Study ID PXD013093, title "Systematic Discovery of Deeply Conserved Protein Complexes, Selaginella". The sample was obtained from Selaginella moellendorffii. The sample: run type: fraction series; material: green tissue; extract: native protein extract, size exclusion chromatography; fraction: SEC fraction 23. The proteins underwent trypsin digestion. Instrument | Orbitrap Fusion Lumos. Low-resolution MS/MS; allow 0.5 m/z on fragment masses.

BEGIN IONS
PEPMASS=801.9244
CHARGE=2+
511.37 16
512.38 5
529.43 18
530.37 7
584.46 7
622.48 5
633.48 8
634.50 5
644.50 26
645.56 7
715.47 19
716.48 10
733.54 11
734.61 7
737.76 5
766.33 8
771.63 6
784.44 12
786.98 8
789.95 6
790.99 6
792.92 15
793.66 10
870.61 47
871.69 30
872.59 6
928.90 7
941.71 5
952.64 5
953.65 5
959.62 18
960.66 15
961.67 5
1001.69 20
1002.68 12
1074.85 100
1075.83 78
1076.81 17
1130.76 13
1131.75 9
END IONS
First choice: VDQSVPIEITVGAM(ox)K
Conf.: 60%
Lower-ranked matches: another sequence or form - 40%
Measured neutral mass: 1601.834 Da
Matched peaks:
1074.85,y10
1075.83,y10 13C
529.43,b5
511.37,b5-H2O
792.92,p-H2O^2
530.37,b5 13C